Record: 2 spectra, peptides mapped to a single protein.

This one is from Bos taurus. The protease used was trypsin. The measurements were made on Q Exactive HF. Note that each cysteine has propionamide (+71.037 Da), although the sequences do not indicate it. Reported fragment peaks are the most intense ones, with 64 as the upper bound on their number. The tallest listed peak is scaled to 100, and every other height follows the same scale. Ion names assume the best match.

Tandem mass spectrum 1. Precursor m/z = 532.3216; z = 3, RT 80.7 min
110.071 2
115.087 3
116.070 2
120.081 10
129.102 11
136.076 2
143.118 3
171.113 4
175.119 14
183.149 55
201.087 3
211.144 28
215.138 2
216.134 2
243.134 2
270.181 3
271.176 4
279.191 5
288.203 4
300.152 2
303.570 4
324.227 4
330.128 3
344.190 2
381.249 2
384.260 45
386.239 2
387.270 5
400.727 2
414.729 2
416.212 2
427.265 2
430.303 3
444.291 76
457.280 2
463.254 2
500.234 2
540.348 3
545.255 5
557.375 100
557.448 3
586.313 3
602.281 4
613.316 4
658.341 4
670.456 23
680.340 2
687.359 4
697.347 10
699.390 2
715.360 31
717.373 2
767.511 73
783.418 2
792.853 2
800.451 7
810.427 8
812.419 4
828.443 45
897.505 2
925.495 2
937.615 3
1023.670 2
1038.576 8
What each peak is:
ion	m/z
internal-LG-CO	143.118
internal-LG	171.113
y1+	175.119
internal-LP-CO	183.149
internal-AE	201.087
internal-LP	211.144
internal-EL-CO	215.138
b2+	216.134
internal-EL	243.134
internal-LGV	270.181
y2-NH3+	271.176
y5++	279.191
y2+	288.203
internal-ELG	300.152
internal-LPI	324.227
internal-AEE	330.128
internal-LGLP	381.249
y7++	384.260
y3+	387.270
b8++	414.729
b4+	416.212
y4-NH3+	427.265
y4+	444.291
b9++	463.254
y5-NH3+	540.348
b5+	545.255
y5+	557.375
b6+	658.341
y6+	670.456
b7-H2O+	697.347
b7+	715.360
y7+	767.511
a8+	800.451
b8-H2O+	810.427
b8+	828.443
a9+	897.505
b9+	925.495
y9+	937.615
b10+	1038.576
Leading candidate: SKAEELGLPILGVLR, 99%

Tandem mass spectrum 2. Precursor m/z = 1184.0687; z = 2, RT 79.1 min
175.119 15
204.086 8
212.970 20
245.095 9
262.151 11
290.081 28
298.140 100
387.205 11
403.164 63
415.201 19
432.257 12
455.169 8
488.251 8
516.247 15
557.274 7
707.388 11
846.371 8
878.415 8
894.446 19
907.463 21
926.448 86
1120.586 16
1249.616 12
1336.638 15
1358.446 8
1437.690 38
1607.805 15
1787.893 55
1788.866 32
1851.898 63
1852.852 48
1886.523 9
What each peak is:
ion	m/z
y1+	175.119
internal-PM[Oxidation]	245.095
y2+	262.151
b2+	290.081
b3+	403.164
internal-IPM[Oxidation]G	415.201
y4+	432.257
a4+	488.251
b4+	516.247
y6+	707.388
y17-CH4SO++	894.446
y8+	907.463
y17++	926.448
y10+	1120.586
y11+	1249.616
y12+	1336.638
y13+	1437.690
y15+	1607.805
y17-CH4SO+	1787.893
y17+	1851.898
Leading candidate: DCLIPM[Oxidation]GITSENVAEQFGISR, 99%

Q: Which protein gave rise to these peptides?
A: Acetyl-CoA acyltransferase 1 (ACAA1, Q3ZC41).

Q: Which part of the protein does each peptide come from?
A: DCLIPMGITSENVAEQFGISR (176-196), SKAEELGLPILGVLR (291-305).

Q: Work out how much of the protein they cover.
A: The protein has 424 residues and they cover 36 of them (8%).